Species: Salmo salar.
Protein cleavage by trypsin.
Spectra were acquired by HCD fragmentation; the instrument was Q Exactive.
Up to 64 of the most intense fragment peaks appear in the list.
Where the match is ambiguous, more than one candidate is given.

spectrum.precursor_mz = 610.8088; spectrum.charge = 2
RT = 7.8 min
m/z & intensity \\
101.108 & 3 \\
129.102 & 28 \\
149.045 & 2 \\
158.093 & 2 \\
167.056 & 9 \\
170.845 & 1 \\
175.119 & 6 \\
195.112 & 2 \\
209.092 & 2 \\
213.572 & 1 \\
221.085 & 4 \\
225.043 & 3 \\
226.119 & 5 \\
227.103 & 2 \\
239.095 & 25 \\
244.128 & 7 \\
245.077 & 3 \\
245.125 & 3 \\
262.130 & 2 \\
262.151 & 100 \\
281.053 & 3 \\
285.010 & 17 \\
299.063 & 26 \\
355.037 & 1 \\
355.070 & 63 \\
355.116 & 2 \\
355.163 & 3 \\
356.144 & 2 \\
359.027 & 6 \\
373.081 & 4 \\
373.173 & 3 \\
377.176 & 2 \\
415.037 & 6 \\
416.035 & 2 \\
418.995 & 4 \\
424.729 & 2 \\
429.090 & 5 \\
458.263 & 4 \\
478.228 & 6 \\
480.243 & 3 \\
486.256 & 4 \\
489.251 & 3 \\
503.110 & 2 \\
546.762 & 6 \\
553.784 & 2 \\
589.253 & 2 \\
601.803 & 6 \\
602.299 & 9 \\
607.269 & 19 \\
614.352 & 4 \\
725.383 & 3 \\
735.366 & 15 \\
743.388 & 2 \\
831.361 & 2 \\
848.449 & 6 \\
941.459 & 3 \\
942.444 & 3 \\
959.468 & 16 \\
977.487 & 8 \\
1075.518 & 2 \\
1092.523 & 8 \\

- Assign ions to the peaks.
  175.119 -> y1+, 262.151 -> y2+, 377.176 -> y3+, 478.228 -> y4+, 607.269 -> y5+, 735.366 -> y6+, 848.449 -> y7+, 424.729 -> y7++, 977.487 -> y8+, 489.251 -> y8++, 1092.523 -> y9+, 546.762 -> y9++, 244.128 -> b2+, 373.173 -> b3+, 486.256 -> b4+, 614.352 -> b5+, 743.388 -> b6+, 959.468 -> b8+, 480.243 -> b8++, 158.093 -> y1-NH3+, 245.125 -> y2-NH3+, 589.253 -> y5-H2O+, 226.119 -> b2-H2O+, 227.103 -> b2-NH3+, 355.163 -> b3-H2O+, 356.144 -> b3-NH3+, 725.383 -> b6-H2O+, 941.459 -> b8-H2O+, 942.444 -> b8-NH3+, 101.108 -> a1+, 458.263 -> a4+, 601.803 -> precursor-H2O++, 602.299 -> precursor-NH3++, 245.077 -> int. DE

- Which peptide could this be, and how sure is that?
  {"KDELKETDSR": "high, 99%"}

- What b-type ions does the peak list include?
  b2, b3, b4, b5, b6 and b8.

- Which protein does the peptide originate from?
  Leucine-rich repeat-containing protein DDB_G0290503 isoform X1 (LOC106569441, A0ABM3CUI0), residues 955 to 964.